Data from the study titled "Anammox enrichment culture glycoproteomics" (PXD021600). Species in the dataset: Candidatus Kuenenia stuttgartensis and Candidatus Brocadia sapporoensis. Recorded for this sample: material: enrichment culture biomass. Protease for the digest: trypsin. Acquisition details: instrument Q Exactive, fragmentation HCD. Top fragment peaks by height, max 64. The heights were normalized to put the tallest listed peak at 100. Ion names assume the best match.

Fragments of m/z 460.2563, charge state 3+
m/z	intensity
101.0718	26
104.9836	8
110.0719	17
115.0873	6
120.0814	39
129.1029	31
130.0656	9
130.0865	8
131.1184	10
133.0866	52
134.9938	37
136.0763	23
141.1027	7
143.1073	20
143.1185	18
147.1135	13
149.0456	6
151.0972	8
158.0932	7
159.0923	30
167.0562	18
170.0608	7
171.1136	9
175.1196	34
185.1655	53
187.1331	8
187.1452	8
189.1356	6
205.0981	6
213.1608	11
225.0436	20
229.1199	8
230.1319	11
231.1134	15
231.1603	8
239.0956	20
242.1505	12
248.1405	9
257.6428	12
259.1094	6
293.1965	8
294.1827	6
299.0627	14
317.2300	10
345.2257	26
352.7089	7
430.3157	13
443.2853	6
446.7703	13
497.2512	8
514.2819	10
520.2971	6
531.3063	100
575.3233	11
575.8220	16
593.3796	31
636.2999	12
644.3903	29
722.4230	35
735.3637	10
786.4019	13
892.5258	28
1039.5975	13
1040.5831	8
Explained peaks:
* 531.31 = y4
* 175.12 = y1
* 159.09 = imm W
* 644.39 = y5
* 345.23 = y3
* 101.07 = imm Q
* 136.08 = imm Y
* 636.30 = b5
* 257.64 = y4-NH3^2+
* 735.36 = b6
* 514.28 = y4-NH3
* 158.09 = y1-NH3
Possible identities:
1. DKYTQVIWGLR (almost certain)
Mods: none
Precursor mass error: +4.8 ppm
Source protein: Glycoside hydrolase family 57 N-terminal domain-containing protein (KsCSTR_14670, Q1Q1E1)
Protein positions: 127-137